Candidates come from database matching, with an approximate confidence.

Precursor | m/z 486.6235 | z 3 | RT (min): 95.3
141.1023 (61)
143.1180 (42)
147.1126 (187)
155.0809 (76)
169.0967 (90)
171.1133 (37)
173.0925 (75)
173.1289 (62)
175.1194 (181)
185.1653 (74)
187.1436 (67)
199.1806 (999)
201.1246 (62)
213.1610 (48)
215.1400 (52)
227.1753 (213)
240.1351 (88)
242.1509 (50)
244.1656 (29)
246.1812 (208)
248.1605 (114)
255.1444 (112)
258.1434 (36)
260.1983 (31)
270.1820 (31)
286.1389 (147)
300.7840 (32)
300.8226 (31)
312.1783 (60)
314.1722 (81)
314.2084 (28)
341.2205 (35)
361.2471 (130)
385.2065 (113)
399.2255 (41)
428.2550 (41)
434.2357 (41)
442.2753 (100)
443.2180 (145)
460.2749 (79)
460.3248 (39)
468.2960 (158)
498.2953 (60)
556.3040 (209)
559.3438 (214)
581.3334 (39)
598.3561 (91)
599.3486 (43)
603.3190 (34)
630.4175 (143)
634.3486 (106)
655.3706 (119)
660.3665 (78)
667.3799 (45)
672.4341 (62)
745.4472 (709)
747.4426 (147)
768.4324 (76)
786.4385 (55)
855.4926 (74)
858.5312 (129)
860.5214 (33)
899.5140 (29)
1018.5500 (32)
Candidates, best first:
1) KAVEGLSTLVVDVK: 99%
Molecular formula: C65H116N16O21 | Explained intensity: 19% | Bonds covered: 7 of 13 | Order not shown by the fragments: K1-E4, G5-L6, S7-T8, V11-D12
Assignments: 559.3438 (y5), 246.1812 (y2), 147.1126 (y1), 385.2065 (b8-NH3 2+), 598.3561 (b6), 460.2749 (y4), 768.4324 (b8-H2O), 672.4341 (y6), 141.1023 (b3-H2O 2+), 786.4385 (b8), 667.3799 (b7-H2O), 428.2550 (b4), 581.3334 (b6-NH3), 860.5214 (y8), 899.5140 (b9)
Apparently also in the isolation window: LIDGIVLTK, 2+, precursor 486.31. Ions: 227.1753 (b2), 248.1605 (y2), 361.2471 (y3), 399.2255 (b4), 630.4175 (y6), 745.4472 (y7), 858.5312 (y8)

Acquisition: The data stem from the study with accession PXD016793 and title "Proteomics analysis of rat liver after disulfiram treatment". Taxon: Rattus norvegicus. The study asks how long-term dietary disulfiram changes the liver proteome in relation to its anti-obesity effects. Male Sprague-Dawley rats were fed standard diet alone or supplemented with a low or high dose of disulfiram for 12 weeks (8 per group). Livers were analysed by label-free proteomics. The sample: strain: Sprague-Dawley; material: liver; treatment: disulfiram; dose: 100 mg/kg body weight; medium: standard diet; time: 12 weeks. Proteolysis was carried out with trypsin. Acquired on Q Exactive with HCD.